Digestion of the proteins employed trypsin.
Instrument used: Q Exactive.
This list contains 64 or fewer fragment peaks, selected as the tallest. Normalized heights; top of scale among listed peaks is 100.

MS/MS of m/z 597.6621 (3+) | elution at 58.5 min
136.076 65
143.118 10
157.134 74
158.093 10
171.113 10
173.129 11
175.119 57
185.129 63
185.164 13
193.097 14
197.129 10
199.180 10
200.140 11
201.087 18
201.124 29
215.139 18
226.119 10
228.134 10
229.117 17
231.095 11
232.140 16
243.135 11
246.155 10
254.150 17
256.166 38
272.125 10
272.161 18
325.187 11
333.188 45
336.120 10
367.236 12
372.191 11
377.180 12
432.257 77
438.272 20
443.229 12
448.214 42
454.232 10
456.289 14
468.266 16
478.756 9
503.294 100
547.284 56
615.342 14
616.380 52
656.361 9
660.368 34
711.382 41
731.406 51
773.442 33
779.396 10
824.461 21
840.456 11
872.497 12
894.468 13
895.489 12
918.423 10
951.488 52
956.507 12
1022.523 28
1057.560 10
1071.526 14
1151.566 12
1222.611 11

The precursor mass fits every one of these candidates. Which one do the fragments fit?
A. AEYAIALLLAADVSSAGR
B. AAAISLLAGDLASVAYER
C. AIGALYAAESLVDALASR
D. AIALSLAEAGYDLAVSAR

Answer: D (AIALSLAEAGYDLAVSAR). Matching b and y ions: 3 for A, 2 for B, 5 for C and 14 for D.

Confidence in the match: 99%
Peaks accounted for: imm Y 136.076 | internal-AV-CO 143.118 | a2 157.134 | y1-NH3 158.093 | internal-AV 171.113 | internal-LS-CO 173.129 | y1 175.119 | b2 185.129 | internal-AE 201.087 | internal-LS 201.124 | internal-DL 229.117 | y2 246.155 | internal-ALS-H2O 254.150 | b3 256.166 | internal-AEA 272.125 | internal-ALS 272.161 | y3 333.188 | internal-GYD 336.120 | y4 432.257 | b5-H2O 438.272 | y5 503.294 | y6 616.380 | y7 731.406 | y8 894.468 | y9 951.488 | y10 1022.523 | y11 1151.566 | y12 1222.611
Probably co-isolated: ELFAVGDDAVLLVASDR, charge 3, m/z 597.32; its peaks: b2 243.135 | y3 377.180 | y4 448.214 | y5 547.284 | y6 660.368 | b9 918.423